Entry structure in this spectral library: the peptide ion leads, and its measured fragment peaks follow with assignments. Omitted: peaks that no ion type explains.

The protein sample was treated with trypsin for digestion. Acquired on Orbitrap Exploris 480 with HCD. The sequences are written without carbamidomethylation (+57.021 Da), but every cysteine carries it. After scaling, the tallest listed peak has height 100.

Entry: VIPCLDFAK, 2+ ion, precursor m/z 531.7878
120.081   36% [imm. F]
129.103   45% [y1-H2O]
130.087   8% [y1-NH3]
133.043   4% [imm. C(cam)]
147.113   15% [y1]
185.165   77% [a2]
200.140   4% [y2-H2O]
201.124   5% [y2-NH3]
213.160   19% [b2]
218.149   3% [y2]
230.096   3% [int PC-CO]
258.090   10% [int PC]
365.219   9% [y3]
371.175   4% [int IPC]
425.711   100% [y7 2+]
480.244   5% [y4]
486.202   12% [int PCLD]
593.333   11% [y5]
704.311   5% [int PCLDFA]
753.359   21% [y6]
850.413   78% [y7]
Reliability: 0.99

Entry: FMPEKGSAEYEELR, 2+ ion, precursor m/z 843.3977
120.079   3% [imm. F]
129.113   1% [imm. R]
136.073   2% [imm. Y]
227.103   13% [int PE]
251.121   17% [a2]
279.117   6% [b2]
288.203   7% [y2]
355.198   15% [int PEK]
412.221   2% [int PEKG]
417.246   2% [y3]
499.253   1% [int PEKGS]
505.213   1% [b4]
546.290   1% [y4]
570.289   1% [int PEKGSA]
591.294   17% [y10 2+]
646.806   1% [y11-H2O 2+]
655.816   3% [y11 2+]
690.334   2% [b6]
695.336   4% [y12-H2O 2+]
695.836   4% [y12-NH3 2+]
704.342   100% [y12 2+]
709.354   4% [y5]
769.863   8% [y13 2+]
834.396   2% [p-H2O 2+]
834.895   3% [p-H2O 2+ M+1]
838.393   4% [y6]
909.433   5% [y7]
996.467   6% [y8]
1053.486   34% [y9]
1181.582   11% [y10]
1310.617   4% [y11]
1407.680   21% [y12]
Reliability: 0.99